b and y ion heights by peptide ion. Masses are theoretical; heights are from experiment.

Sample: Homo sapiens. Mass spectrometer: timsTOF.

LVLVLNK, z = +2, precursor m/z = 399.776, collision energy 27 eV
261.156,100(y2) 374.240,70(y3) 473.308,71(y4) 586.392,82(y5)
685.461,71(y6)

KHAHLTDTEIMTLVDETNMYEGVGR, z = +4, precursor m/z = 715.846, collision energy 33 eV
388.230,52(y4) 517.257,24(b9(2+)) 517.273,14(y5) 573.799,48(b10(2+))
587.341,6(b5) 639.319,42(b11(2+)) 680.336,100(y6) 689.843,42(b12(2+))
746.385,48(b13(2+)) 795.919,54(b14(2+)) 803.416,23(b7) 811.377,30(y7)
917.954,14(b16(2+)) 925.420,28(y8) 968.478,48(b17(2+)) 1025.499,37(b18(2+))
1026.467,42(y9) 1033.506,35(b9) 1146.590,62(b10) 1277.631,34(b11)

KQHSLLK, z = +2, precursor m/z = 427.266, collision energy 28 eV
257.161,6(b2) 260.197,10(y2) 373.281,22(y3) 394.220,28(b3)
460.313,73(y4) 481.252,37(b4) 594.336,61(b5) 597.372,100(y5)
707.420,77(b6) 725.430,56(y6)

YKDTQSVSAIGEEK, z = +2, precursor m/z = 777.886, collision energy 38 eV
292.166,79(b2) 407.193,18(b3) 462.219,37(y4) 508.240,21(b4)
575.304,71(y5) 636.299,80(b5) 646.341,31(y6) 733.373,13(y7)
822.399,100(b7) 832.441,84(y8) 919.473,26(y9) 980.468,83(b9)
1047.532,53(y10) 1148.579,49(y11) 1263.606,17(y12)

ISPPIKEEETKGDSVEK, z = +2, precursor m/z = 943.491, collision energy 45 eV
462.256,44(y4) 508.313,76(b5) 634.304,100(y6) 863.447,61(y8)
1588.807,53(y14) 1610.827,13(b15)

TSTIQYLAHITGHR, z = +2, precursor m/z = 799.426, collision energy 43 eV
403.219,81(b4) 470.247,58(y4) 583.331,71(y5) 694.341,61(b6)
720.390,100(y6) 791.427,65(y7) 878.462,69(b8) 904.511,77(y8)
1067.574,56(y9) 1128.605,54(b10) 1195.633,21(y10)

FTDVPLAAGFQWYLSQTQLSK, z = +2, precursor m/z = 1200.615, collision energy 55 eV
364.150,100(b3) 463.219,76(b4) 560.271,83(b5) 576.335,85(y5)
673.356,63(b6) 704.394,84(y6) 744.393,77(b7) 791.426,38(y7)
815.430,58(b8) 904.510,11(y8) 1019.520,33(b10) 1067.573,33(y9)
1253.652,48(y10) 1381.711,53(y11) 1528.779,32(y12) 1585.801,47(y13)

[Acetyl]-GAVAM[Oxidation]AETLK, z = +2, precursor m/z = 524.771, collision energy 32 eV
260.197,100(y2) 270.145,62(b3) 490.287,71(y4) 559.254,37(b6)
561.324,89(y5) 688.297,28(b7) 789.345,37(b8) 949.502,22(y9)

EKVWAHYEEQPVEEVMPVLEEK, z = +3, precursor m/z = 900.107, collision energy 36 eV
258.145,20(b2) 276.155,23(y2) 357.213,15(b3) 614.330,66(b5)
650.801,46(b10(2+)) 699.328,39(b11(2+)) 699.863,46(y12(2+)) 714.403,21(y6)
748.862,80(b12(2+)) 751.389,92(b6) 763.892,68(y13(2+)) 813.383,61(b13(2+))
845.444,100(y7) 877.905,45(b14(2+)) 927.439,6(b15(2+)) 992.959,28(b16(2+))
1073.555,18(y9) 1078.514,44(y18(2+)) 1091.020,53(b18(2+)) 1171.554,61(y19(2+))
1172.537,34(b9) 1202.597,16(y10) 1300.596,14(b10) 1398.719,22(y12)